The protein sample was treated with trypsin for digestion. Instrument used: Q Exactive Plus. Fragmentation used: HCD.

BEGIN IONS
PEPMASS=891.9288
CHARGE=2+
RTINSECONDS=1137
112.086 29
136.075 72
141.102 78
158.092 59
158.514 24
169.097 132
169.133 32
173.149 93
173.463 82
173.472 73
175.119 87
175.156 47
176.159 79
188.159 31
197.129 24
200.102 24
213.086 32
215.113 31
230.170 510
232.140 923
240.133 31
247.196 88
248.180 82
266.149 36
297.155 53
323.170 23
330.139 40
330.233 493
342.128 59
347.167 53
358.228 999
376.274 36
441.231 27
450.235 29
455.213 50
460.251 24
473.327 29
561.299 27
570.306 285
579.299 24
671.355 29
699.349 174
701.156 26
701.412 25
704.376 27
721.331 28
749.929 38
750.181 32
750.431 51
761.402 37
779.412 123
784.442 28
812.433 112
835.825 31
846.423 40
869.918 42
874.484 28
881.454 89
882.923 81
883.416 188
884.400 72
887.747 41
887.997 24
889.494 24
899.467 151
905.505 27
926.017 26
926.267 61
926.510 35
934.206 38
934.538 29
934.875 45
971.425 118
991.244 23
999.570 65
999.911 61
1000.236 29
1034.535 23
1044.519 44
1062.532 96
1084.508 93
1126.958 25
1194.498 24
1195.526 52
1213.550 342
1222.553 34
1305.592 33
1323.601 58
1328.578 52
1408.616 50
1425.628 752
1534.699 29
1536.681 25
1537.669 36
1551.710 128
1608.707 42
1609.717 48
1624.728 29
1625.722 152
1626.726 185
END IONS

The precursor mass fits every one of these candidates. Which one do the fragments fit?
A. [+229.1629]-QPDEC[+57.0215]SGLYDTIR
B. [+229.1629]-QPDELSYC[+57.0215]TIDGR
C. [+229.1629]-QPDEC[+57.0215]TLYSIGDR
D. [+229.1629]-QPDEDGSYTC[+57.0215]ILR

Option: B; peptide: [+229.1629]-QPDELSYC[+57.0215]TIDGR.

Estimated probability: 0.99
Peak annotations: b1 at 358.228, y2 at 232.140, y12 at 1425.628, whole tag at 230.170, a1 at 330.233, y10 at 1213.550, b3 at 570.306, p-17(2+) at 883.416, b4 at 699.349, b6 at 899.467, b11 at 1551.710, y8 at 971.425, b5 at 812.433, b7 at 1062.532, y9 at 1084.508, b6-18 at 881.454, y1 at 175.119, p-18(2+) at 882.923, immonium Y at 136.075, y7 at 884.400, y1-17 at 158.092, internal-PDE at 342.128, b9 at 1323.601, y3 at 347.167, y11 at 1328.578, internal-PDEL at 455.213, b7-18 at 1044.519, y3-17 at 330.139, b8 at 1222.553, b9-18 at 1305.592, internal-PD at 213.086, y2-17 at 215.113, immonium R-17 at 112.086, a4 at 671.355, b11-17 at 1534.699, y6 at 721.331, a5 at 784.442, y5 at 561.299, y4 at 460.251, a7 at 1034.535